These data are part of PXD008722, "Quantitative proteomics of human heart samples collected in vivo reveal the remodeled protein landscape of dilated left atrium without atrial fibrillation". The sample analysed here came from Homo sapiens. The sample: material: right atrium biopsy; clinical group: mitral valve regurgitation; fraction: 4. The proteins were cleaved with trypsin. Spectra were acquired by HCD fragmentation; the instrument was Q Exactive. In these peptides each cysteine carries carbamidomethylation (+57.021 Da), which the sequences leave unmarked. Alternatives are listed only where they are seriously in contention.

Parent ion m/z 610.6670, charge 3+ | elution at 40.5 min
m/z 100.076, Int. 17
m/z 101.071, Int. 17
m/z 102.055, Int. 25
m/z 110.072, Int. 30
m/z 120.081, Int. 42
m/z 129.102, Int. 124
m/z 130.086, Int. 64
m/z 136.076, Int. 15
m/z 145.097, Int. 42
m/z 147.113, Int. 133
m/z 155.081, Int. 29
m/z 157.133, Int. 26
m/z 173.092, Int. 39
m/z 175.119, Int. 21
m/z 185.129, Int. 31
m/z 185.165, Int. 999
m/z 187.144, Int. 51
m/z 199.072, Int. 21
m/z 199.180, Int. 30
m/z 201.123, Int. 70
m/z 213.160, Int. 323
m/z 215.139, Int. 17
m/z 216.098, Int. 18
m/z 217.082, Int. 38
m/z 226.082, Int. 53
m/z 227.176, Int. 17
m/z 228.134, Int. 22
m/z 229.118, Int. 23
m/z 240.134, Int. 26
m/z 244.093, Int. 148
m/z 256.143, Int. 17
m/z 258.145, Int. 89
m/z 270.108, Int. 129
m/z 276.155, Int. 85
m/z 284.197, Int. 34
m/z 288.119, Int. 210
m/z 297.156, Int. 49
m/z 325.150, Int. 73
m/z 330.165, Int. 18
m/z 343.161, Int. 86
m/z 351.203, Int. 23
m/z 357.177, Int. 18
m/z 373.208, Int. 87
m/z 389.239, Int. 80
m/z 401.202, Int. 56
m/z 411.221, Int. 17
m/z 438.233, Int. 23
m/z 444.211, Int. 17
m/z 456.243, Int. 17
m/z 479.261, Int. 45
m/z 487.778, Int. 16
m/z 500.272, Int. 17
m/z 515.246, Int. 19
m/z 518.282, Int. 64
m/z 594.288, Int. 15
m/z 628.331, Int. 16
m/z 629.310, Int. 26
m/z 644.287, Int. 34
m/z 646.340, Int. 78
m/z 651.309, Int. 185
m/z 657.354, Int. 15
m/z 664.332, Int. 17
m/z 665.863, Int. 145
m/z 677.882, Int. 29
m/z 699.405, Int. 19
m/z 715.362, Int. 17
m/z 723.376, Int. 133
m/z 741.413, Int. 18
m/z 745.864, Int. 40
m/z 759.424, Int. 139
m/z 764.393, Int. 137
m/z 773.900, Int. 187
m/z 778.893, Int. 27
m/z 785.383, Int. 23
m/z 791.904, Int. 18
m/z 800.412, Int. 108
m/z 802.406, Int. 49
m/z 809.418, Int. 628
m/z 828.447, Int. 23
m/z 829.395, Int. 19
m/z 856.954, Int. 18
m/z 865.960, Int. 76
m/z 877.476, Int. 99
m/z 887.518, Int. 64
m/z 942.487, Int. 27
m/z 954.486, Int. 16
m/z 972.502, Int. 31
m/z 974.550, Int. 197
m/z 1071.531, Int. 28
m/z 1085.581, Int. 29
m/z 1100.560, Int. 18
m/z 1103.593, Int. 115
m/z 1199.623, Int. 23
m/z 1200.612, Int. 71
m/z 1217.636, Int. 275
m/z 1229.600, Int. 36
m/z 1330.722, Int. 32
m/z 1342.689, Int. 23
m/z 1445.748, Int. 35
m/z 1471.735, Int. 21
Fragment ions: 147.11 y1+, 276.16 y2+, 389.24 y3+, 518.28 y4+, 646.34 y5+, 759.42 y6+, 887.52 y7+, 974.55 y8+, 487.78 y8++, 1103.59 y9+, 1217.64 y10+, 1330.72 y11+, 665.86 y11++, 1445.75 y12+, 723.38 y12++, 773.90 y13++, 809.42 y14++, 865.96 y15++, 213.16 b2+, 284.20 b3+, 500.27 b5+, 129.10 y1-H2O+, 130.09 y1-NH3+, 258.15 y2-H2O+, 628.33 y5-H2O+, 629.31 y5-NH3+, 741.41 y6-H2O+, 479.26 y8-NH3++, 1085.58 y9-H2O+, 1199.62 y10-H2O+, 1200.61 y10-NH3+, 657.35 y11-NH3++, 800.41 y14-H2O++, 856.95 y15-H2O++, 185.17 a2+, 145.10 int. AT-CO, 155.08 int. AT-H2O, 157.13 int. IA-CO, 173.09 int. AT, 185.13 int. IA, 199.07 int. TD-H2O, 201.12 int. DI-CO, 217.08 int. TD, 228.13 int. IN, 229.12 int. DI, 270.11 int. ATD-H2O, 288.12 int. ATD, 330.17 int. TDI, 357.18 int. INE, 401.20 int. IATD, 444.21 int. TDIN, 101.07 immonium Q, 102.06 immonium E
Proposed peptide: VIATDINESKLQELEK
Confidence: near certain
Also possible: none
Mods: none; Mass error: +0.5 ppm; Explained intensity: 74%; Cleavages seen: 15 of 15; Protein: Dehydrogenase/reductase SDR family member 6 (BDH2, Q9BUT1); Residues: 33-48; Measured neutral mass: 1828.979 Da; Order taken from the database: none
Looks chimeric with: ENVLIGDGAGFK/2 at m/z 610.32, with 244.09 b2+, 343.16 b3+, 351.20 y3+, 456.24 b4+, 594.29 y6+, 651.31 y7+, 764.39 y8+, 877.48 y9+